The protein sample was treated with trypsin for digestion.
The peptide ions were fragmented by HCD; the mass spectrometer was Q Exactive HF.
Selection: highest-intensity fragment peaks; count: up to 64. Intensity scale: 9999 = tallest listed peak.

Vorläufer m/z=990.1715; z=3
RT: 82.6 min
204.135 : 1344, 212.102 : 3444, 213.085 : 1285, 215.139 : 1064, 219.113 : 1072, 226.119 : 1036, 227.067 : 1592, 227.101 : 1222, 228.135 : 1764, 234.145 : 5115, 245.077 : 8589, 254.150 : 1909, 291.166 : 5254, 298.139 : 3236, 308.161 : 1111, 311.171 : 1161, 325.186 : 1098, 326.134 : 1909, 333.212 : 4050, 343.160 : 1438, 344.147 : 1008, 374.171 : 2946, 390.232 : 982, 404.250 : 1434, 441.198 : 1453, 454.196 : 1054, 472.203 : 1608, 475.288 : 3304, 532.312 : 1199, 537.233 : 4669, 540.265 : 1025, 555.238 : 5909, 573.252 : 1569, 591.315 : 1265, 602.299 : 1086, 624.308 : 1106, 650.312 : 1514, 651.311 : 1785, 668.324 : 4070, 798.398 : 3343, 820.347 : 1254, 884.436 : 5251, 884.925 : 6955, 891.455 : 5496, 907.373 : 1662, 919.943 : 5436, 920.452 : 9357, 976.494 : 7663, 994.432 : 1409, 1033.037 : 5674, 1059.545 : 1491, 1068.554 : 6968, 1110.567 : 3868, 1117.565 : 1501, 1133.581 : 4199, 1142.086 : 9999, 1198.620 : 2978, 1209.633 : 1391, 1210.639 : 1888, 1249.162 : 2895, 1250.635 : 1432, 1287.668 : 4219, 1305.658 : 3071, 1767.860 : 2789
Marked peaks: 234.145 is y2 +SK, 333.212 is y3 +V, 404.250 is y4 +A, 475.288 is y5 +A, 1117.565 is y11, 1287.668 is y13 +GL, 798.398 is y15++ +NH[+57.0215], 1767.860 is y17 +GD, 884.436 is y17++, 919.943 is y18++ +A, 976.494 is y19++ +L, 1033.037 is y20++ +L, 1068.554 is y21++ +A, 1142.086 is y22++ +F, 1198.620 is y23++ +L, 1249.162 is y24++ +T, 245.077 is b2 +ED, 344.147 is b3 +V, 472.203 is b4 +Q, 573.252 is b5 +T, 1059.545 is y21-H2O++, 1133.581 is y22-NH3++, 227.067 is b2-H2O, 326.134 is b3-H2O, 454.196 is b4-H2O, 555.238 is b5-H2O, 668.324 is b6-H2O, 215.139 is int. TL, 219.113 is int. FA, 228.135 is int. VQ, 343.160 is int. DVQ, 920.452 is y18++ 13C
Peptide matches:
1. EDVQTLFALLAGDNH[+57.0215]GLDIDALDAAVSK	likely
2. EDVQTLFALLAGD[+57.0215]NHGLDIDALDAAVSK	unlikely
Too few site-determining ions to place the modification firmly.
Measured neutral mass: 2967.493 Da